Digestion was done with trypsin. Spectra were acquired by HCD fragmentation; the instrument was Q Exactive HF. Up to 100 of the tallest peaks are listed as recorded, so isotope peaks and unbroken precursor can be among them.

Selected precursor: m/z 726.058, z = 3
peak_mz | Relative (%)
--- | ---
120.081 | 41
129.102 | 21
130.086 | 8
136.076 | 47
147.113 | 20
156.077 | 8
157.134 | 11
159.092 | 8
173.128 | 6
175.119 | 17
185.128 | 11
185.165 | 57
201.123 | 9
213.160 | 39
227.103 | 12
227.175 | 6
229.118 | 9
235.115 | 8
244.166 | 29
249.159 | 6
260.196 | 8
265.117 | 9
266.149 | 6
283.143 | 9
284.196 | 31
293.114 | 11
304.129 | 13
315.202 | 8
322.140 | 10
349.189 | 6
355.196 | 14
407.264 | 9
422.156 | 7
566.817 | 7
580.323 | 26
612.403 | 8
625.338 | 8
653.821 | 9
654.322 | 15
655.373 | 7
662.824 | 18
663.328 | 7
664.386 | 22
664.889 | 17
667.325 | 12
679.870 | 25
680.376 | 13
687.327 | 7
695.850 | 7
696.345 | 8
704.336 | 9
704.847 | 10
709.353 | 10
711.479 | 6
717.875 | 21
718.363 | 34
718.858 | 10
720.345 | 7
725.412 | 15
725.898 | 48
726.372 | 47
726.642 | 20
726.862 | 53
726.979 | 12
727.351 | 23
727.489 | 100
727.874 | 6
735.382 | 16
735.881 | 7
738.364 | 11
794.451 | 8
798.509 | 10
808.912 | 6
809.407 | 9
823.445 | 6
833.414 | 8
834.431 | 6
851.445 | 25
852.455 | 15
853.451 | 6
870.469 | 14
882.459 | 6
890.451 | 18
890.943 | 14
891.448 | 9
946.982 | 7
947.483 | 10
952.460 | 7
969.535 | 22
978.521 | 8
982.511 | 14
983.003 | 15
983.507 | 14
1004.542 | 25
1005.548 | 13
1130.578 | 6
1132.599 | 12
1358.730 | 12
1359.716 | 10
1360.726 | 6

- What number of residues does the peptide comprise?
  Its length is 19 residues.

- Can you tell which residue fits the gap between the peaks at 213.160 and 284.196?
  That is a gap of 71.036, so it matches alanine (A) (residue mass 71.037).

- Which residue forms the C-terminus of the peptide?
  Lysine, symbol K.

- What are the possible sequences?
  LVALYEEPEKPNSALDFLK
Posterior probability: 0.99

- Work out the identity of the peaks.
  147.113,y1
260.196,y2
407.264,y3
1004.542,y9
566.817,y10^2
1358.730,y12
679.870,y12^2
808.912,y14^2
890.451,y15^2
946.982,y16^2
982.511,y17^2
213.160,b2
284.196,b3
129.102,y1-18
130.086,y1-17
735.382,y13-18^2
185.165,a2
355.196,internal PEK
422.156,internal YEE
120.081,imm(F)
136.076,imm(Y)
680.376,y12^2 isotope
735.881,y13-18^2 isotope
809.407,y14^2 isotope
947.483,y16^2 isotope
1005.548,y9 isotope